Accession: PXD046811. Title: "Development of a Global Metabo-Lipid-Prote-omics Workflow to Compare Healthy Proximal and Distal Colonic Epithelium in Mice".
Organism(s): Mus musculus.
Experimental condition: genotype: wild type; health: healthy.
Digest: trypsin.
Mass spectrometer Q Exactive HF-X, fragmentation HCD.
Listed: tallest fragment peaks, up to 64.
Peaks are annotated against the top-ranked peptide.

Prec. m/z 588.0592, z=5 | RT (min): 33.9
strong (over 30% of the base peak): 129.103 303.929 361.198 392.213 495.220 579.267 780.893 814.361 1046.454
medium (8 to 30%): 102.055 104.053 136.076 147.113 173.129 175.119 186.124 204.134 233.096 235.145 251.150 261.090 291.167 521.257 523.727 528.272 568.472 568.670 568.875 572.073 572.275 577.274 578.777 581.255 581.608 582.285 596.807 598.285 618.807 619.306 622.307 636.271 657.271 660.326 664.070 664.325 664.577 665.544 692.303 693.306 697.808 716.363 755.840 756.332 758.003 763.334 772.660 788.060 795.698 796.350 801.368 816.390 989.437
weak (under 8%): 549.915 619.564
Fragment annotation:
* 147.113 = y1+ +K
* 204.134 = y2+ +G
* 291.167 = y3+ +S
* 392.213 = y4+ +T
* 521.257 = y5+ +E
* 622.307 = y6+ +T
* 801.368 = y22+++
* 261.090 = b2+ +ME
* 129.103 = y1-H2O+
* 233.096 = a2+
* 102.055 = E immonium
* 104.053 = M immonium
Proposed peptide: MENC[Carbamidomethyl]LGDSRHEAEKPETSENTETSGK
Probability: 90%
Could also be: none close
Monoisotopic mass: 2935.2560 Da; Intensity explained: 25%; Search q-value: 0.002; From protein: LIM domain and actin-binding protein 1 (Lima1, Q9ERG0); Species: Mus musculus
Further peaks fit a co-eluting peptide: KGPEADSEWR (2+, m/z 587.78): y1+ 175.119, b2+ 186.124, y2+ 361.198, y4+ 577.274, b6+ 598.285, y5+ 692.303, y6+ 763.334, b8+ 814.361, y8+ 989.437, y9+ 1046.454